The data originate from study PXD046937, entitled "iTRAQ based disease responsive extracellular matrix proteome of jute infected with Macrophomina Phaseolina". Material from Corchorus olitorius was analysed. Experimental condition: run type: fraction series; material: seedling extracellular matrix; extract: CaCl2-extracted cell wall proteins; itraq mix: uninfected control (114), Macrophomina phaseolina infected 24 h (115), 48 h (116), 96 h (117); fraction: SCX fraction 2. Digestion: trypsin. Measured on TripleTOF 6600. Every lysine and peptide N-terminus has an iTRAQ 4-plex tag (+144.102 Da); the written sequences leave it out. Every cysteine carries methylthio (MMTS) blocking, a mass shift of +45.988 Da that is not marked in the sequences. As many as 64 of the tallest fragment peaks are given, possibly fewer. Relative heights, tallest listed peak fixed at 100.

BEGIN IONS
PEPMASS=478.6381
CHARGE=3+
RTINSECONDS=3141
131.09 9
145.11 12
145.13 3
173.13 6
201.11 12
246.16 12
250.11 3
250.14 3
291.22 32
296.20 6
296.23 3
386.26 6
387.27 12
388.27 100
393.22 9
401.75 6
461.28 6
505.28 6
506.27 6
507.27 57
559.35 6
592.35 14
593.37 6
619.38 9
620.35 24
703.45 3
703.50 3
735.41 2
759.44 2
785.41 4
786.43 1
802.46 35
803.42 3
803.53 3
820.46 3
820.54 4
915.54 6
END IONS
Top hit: TFNLLSLLPK (prob. 99%)
Mods: only the fixed ones | Calculated mass: 1432.8897 Da | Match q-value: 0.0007 | Source protein: 5-methyltetrahydropteroyltriglutamate--homocysteine S-methyltransferase (COLO4_28609, A0A1R3HJE1) | Organism: Corchorus olitorius | Precursor neutral mass: 1432.892 Da
Fragment ions: 388.27 -> y2; 507.27 -> b3; 802.46 -> b6-H2O; 620.35 -> b4; 145.11 -> intact tag; 246.16 -> b1; 393.22 -> b2; 915.54 -> b7-H2O; 820.46 -> b6